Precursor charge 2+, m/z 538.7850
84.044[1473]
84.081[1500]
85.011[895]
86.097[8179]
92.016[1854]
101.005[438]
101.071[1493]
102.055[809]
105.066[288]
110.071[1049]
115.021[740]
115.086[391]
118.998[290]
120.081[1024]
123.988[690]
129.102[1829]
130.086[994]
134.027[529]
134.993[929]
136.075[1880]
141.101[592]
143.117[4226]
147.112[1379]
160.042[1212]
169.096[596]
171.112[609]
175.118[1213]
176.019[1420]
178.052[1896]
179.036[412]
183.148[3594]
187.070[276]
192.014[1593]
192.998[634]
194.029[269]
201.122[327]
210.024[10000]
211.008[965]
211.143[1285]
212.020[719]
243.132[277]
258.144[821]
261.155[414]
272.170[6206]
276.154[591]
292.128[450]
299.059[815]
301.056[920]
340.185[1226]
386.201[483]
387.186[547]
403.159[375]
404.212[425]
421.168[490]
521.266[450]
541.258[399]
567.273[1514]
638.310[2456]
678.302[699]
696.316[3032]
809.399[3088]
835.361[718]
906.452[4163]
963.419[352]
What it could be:
  GLPLEYQEK: secure
Formula: C49H77N11O16
Theoretical neutral mass: 1075.5550 Da
Share of listed intensity explained: 46%
Bond coverage: 7 of 8
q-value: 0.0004
Protein match: Gamma-glutamylcyclotransferase (GGCT, O75223)
Taxon: Homo sapiens
Observed mass: 1075.555 Da
Identified fragments:
84.044[1473] imm E-H2O
84.081[1500] imm K-NH3
85.011[895] none
86.097[8179] imm L/I
92.016[1854] none
101.005[438] none
101.071[1493] imm Q
102.055[809] imm E
105.066[288] none
110.071[1049] none
115.021[740] none
115.086[391] none
118.998[290] none
120.081[1024] none
123.988[690] none
129.102[1829] y1-H2O
130.086[994] y1-NH3
134.027[529] none
134.993[929] none
136.075[1880] imm Y
141.101[592] none
143.117[4226] a2
147.112[1379] y1
160.042[1212] none
169.096[596] none
171.112[609] b2
175.118[1213] none
176.019[1420] none
178.052[1896] none
179.036[412] none
183.148[3594] none
187.070[276] none
192.014[1593] none
192.998[634] none
194.029[269] none
201.122[327] none
210.024[10000] none
211.008[965] none
211.143[1285] none
212.020[719] none
243.132[277] none
258.144[821] y2-H2O
261.155[414] none
272.170[6206] none
276.154[591] y2
292.128[450] none
299.059[815] none
301.056[920] none
340.185[1226] internal PLE
386.201[483] y3-H2O
387.186[547] y3-NH3
403.159[375] internal EYQ-H2O
404.212[425] y3
421.168[490] internal EYQ
521.266[450] none
541.258[399] none
567.273[1514] y4
638.310[2456] none
678.302[699] y5-H2O
696.316[3032] y5
809.399[3088] y6
835.361[718] none
906.452[4163] y7
963.419[352] none

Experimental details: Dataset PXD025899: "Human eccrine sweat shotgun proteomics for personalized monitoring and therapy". This one is from Homo sapiens. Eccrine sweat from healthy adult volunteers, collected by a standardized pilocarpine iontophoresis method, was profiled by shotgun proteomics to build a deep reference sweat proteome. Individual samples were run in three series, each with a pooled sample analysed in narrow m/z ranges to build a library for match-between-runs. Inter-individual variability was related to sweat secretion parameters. Protease used: trypsin. Spectra were acquired on Q Exactive Plus. These are deconvoluted peaks, so an ion of higher charge, the precursor included, can appear at its 1+ m/z.